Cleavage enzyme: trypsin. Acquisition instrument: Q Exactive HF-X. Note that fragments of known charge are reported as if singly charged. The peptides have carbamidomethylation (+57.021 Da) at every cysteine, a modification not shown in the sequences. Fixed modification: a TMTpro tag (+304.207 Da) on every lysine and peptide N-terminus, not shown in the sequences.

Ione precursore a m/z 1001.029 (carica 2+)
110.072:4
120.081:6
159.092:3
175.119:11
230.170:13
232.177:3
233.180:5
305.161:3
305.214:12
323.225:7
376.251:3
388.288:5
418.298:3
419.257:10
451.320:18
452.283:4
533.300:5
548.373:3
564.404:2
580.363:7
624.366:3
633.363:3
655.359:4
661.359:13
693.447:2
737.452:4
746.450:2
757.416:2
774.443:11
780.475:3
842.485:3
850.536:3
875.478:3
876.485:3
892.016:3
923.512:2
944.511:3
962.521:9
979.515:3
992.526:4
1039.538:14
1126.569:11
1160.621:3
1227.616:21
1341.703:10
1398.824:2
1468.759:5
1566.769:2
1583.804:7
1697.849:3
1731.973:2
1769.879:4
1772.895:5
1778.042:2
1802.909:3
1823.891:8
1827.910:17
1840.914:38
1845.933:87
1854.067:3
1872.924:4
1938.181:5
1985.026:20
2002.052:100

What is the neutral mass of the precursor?
2000.043 Da, obtained as 2 × (m/z − 1.00728).

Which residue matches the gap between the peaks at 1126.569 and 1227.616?
A difference of 101.047 is observed; it matches threonine (T), residue mass 101.048.

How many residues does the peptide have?
A total of 14 residues.

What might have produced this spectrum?
NNQITSPTWSFVFR
Match confidence: 0.99
Not ruled out: nothing close

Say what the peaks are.
1227.616	y10
1039.538	y8
661.359	b3
305.214	cleaved tag
1126.569	y9
175.119	y1
774.443	b4
419.257	b1
962.521	b6
120.081	F immonium
1468.759	y12
533.300	b2
655.359	y5
944.511	b6-H2O
633.363	a3
159.092	W immonium
305.161	y2-NH3
1160.621	b8
757.416	b4-NH3
746.450	a4

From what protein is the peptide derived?
Amine oxidase (LOC103048487, A0A9F2R8Q7), residues 317 to 330.

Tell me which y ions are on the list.
y1, y5, y8, y9, y10 and y12.

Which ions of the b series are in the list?
b1, b2, b3, b4, b6 and b8.